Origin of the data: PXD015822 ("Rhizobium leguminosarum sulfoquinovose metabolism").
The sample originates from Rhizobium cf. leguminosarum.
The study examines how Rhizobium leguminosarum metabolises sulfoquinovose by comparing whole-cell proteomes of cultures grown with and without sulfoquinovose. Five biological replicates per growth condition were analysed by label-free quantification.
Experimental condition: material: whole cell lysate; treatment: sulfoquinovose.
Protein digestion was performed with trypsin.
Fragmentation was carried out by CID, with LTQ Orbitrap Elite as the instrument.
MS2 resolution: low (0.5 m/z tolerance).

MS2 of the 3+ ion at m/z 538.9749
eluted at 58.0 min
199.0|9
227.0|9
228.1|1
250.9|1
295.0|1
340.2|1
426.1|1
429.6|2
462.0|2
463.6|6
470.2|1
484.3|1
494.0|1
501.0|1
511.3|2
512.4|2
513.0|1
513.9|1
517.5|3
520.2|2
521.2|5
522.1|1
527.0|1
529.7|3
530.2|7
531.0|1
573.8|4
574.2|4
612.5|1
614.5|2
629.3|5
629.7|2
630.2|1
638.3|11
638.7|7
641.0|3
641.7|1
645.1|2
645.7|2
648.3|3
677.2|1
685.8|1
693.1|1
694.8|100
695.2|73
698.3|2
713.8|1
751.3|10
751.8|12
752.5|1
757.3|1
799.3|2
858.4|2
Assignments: 648.3 is y6 | 574.2 is y10²⁺ | 638.3 is y11²⁺ | 694.8 is y12²⁺ | 463.6 is y12³⁺ | 751.8 is y13²⁺ | 227.0 is b2 | 629.3 is b5 | 199.0 is a2
Sequence: ILIEC[+57.0215]KPISVSLDK [confident]
Elemental formula: C72H127N17O22S | Calculated monoisotopic mass: 1613.9062 Da | Precursor error: -2.1 ppm | Intensity explained: 49% | Bonds covered: 6 of 13